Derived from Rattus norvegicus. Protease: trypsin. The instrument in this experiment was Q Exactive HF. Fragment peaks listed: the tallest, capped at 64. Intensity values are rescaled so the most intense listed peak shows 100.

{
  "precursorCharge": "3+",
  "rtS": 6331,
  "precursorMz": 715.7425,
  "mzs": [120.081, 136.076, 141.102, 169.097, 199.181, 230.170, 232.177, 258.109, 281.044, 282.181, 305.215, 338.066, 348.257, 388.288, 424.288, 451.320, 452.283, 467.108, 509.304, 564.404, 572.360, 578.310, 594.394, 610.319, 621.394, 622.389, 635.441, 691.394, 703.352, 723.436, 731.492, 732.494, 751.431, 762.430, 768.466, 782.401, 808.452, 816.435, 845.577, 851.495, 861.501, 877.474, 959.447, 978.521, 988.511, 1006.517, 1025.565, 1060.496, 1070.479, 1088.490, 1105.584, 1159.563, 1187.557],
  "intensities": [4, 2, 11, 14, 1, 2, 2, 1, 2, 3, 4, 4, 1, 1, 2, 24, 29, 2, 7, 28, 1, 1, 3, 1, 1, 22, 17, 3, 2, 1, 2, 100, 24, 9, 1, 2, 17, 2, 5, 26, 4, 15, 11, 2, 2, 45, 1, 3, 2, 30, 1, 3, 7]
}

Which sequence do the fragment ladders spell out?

The precursor ion (m/z 715.7425, charge 3+) has a neutral mass of 2144.206 Da.

The y ladder begins at 19.018 (water plus a proton) and is read from the C-terminus:
y1 451.320: +432.302 = K(+304.21)
y2 564.404: +113.084 = L/I
y3 635.441: +71.037 = A
y4 732.494: +97.053 = P
y5 845.577: +113.083 = L/I
From the last y ion up to MH+: 1299.64 = a gap that this step does not resolve

b ions, from the N-terminus, starting at a proton (1.007):
b1 452.283: +451.276 = F with the terminal +304.21
b2 509.304: +57.021 = G
b3 622.389: +113.085 = L/I
b4 751.431: +129.042 = E
b5 808.452: +57.021 = G
b6 959.447: +150.995 = C(+47.98)
b7 1088.490: +129.043 = E
b8 1187.557: +99.067 = V

b 1187.557 plus y 845.577 differs from the neutral mass plus two protons by 113.09 = L/I

Matched to [TMTpro]-FGLEGC[Trioxidation]EVLIPALK[TMTpro], 2144.205 Da calc. The mass differences alone cannot distinguish L from I.

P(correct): 90%
Labelled peaks: 120.081 is immonium F, 141.102 is int(PA-CO), 169.097 is int(PA), 281.044 is int(C[Trioxidation]E), 282.181 is int(IPA), 305.215 is cleaved tag, 338.066 is int(EGC[Trioxidation]), 424.288 is a1, 451.320 is y1, 452.283 is b1, 467.108 is int(EGC[Trioxidation]E), 509.304 is b2, 564.404 is y2, 594.394 is a3, 622.389 is b3, 635.441 is y3, 723.436 is a4, 732.494 is y4, 751.431 is b4, 808.452 is b5, 845.577 is y5, 959.447 is b6, 1060.496 is a7, 1070.479 is b7-H2O, 1088.490 is b7, 1159.563 is a8, 1187.557 is b8